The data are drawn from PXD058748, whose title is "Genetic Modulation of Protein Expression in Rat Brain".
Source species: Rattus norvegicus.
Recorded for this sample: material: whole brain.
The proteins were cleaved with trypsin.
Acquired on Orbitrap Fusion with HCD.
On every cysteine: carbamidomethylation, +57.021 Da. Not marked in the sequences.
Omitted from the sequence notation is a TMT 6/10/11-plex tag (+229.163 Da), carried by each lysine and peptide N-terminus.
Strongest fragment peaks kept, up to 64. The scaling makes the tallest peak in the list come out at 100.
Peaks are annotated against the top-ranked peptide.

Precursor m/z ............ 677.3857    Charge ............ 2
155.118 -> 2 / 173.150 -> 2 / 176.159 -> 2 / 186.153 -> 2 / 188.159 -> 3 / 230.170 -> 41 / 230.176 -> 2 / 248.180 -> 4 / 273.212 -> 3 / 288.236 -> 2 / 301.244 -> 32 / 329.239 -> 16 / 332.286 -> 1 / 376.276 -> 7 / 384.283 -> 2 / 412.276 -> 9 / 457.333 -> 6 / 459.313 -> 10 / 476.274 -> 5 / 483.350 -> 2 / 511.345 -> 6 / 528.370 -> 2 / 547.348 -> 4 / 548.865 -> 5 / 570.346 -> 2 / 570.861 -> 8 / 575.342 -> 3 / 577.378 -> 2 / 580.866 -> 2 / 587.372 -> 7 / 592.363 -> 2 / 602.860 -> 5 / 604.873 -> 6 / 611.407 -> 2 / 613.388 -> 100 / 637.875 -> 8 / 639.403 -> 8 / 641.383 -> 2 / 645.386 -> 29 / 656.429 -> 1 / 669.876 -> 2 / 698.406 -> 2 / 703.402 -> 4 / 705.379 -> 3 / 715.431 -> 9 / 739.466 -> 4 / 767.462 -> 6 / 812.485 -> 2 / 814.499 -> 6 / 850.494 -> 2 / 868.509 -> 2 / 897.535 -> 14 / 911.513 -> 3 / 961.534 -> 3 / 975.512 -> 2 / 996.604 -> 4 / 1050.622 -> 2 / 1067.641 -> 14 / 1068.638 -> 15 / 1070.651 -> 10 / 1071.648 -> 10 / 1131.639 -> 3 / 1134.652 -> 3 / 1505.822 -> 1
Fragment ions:
376.276  y1+ +K
329.239  b1+ +V
476.274  b2+ +M(ox)
575.342  b3+ +V
703.402  b4+ +Q
459.313  y2-CH4SO+
587.372  y3-CH4SO+
715.431  y4-CH4SO+
814.499  y5-CH4SO+
961.534  y6-CH4SO+
412.276  b2-CH4SO+
511.345  b3-CH4SO+
639.403  b4-CH4SO+
767.462  b5-CH4SO+
301.244  a1+
547.348  a3+
645.386  precursor-CH4SO++
230.170  whole tag
Interpretation: VM(ox)VQQM(ox)K 90%
PTMs: oxidation on M2 and oxidation on M6
Precursor error: +0.5 ppm
Intensity explained: 42%
Backbone bonds with an ion: 5 of 6
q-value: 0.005
Source protein: Inactive phospholipase C-like protein 1 (Plcl1, Q62688)
Residues: 503-509
Residues whose order the peaks leave open: Q5-M6